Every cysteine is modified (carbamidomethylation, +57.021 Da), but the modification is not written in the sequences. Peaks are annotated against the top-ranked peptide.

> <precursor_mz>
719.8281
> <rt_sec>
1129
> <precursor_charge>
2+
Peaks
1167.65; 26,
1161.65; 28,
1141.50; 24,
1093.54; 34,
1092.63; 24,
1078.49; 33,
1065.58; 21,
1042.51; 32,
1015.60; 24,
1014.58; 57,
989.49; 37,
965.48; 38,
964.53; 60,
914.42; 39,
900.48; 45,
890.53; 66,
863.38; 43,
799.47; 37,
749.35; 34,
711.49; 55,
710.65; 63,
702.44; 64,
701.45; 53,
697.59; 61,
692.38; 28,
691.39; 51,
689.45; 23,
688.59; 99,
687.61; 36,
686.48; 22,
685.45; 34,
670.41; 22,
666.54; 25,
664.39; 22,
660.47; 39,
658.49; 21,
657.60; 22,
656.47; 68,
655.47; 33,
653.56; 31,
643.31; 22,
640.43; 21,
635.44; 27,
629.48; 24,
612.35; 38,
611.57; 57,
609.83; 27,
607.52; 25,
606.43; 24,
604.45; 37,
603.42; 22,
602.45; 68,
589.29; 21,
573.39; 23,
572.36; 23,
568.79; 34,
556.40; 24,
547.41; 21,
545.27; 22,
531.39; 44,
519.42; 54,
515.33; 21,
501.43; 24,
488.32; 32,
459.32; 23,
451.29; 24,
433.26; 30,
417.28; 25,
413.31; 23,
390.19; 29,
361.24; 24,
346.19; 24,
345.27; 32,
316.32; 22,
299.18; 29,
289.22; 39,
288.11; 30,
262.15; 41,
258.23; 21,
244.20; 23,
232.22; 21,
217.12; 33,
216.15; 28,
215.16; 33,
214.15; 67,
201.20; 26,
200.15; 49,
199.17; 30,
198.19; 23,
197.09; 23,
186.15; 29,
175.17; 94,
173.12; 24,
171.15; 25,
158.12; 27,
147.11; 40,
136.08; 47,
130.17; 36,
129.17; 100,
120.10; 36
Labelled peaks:
  175.17 y1
  232.22 y2
  289.22 y3
  417.28 y4
  531.39 y5
  602.45 y6
  749.35 y7
  863.38 y8
  964.53 y9
  1078.49 y10
  670.41 y12(2+)
  214.15 b2
  361.24 b3
  158.12 y1-NH3
  197.09 b2-NH3
  186.15 a2
  710.65 precursor-H2O(2+)
  120.10 immonium F
  603.42 y6+i
  965.48 y9+i
Ranked matches: {"VNFNTNM[Oxidation]ANQGGR": 0.99}
Modified residues: oxidation on M7 | Formula: C57H91N21O21S | Monoisotopic mass: 1437.6419 Da | Precursor mass error: -0.2 ppm | Bonds covered: 12 of 12 | Source protein: FAD-binding PCMH-type domain-containing protein (A0A913YFG6) | Organism: Exaiptasia diaphana | Measured neutral mass: 1437.642 Da | Stretches of unproven order: none

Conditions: Taxon: Exaiptasia diaphana. The peptides come from proteins digested with trypsin. Fragment spectra were generated by HCD and measured on Orbitrap Fusion Lumos. The fragment scans are low resolution (about ±0.5 m/z).